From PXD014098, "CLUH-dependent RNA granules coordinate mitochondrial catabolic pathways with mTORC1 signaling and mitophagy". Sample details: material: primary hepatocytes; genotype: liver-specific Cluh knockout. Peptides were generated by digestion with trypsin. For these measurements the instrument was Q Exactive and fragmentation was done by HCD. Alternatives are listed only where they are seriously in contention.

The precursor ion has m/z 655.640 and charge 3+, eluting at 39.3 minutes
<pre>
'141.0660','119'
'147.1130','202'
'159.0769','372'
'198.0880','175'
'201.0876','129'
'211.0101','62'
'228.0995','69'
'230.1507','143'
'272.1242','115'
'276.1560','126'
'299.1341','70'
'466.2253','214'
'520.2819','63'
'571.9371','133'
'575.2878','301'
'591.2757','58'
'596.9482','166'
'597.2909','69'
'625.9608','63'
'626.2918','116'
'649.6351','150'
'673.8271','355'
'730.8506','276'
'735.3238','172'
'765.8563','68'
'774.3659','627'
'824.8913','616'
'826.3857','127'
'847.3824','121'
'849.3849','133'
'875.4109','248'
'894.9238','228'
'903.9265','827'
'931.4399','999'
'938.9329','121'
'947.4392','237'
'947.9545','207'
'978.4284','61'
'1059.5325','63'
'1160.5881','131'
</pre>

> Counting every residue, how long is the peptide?
Residues: 19.

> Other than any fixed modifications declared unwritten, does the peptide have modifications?
Yes. Modification list: carbamidomethylation on C14.

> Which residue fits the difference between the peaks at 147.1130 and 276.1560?
Measured gap 129.0430 versus residue mass 129.0426: a match to glutamate (E).

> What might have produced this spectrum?
ASGTTSNGETKPVC[+57.0215]PAMEK
ID confidence: 0.99
Alternatives: none in contention

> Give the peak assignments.
141.0660 = b_2-H2O; 147.1130 = y_1; 159.0769 = b_2; 198.0880 = b_3-H2O; 230.1507 = int. TK; 276.1560 = y_2; 299.1341 = b_4-H2O; 466.2253 = y_8^2; 575.2878 = y_5; 649.6351 = p-H2O^3; 673.8271 = y_12^2; 730.8506 = y_13^2; 735.3238 = y_6; 765.8563 = y_14-NH3^2; 774.3659 = y_14^2; 824.8913 = y_15^2; 875.4109 = y_16^2; 894.9238 = y_17-H2O^2; 903.9265 = y_17^2; 931.4399 = y_8; 938.9329 = y_18-NH3^2; 947.4392 = y_18^2; 1059.5325 = y_9; 1160.5881 = y_10

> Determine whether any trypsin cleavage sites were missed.
Missed sites: 0.

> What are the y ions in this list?
y1, y2, y5, y6, y8, y9, y10, y12, y13, y14, y15, y16, y17 and y18.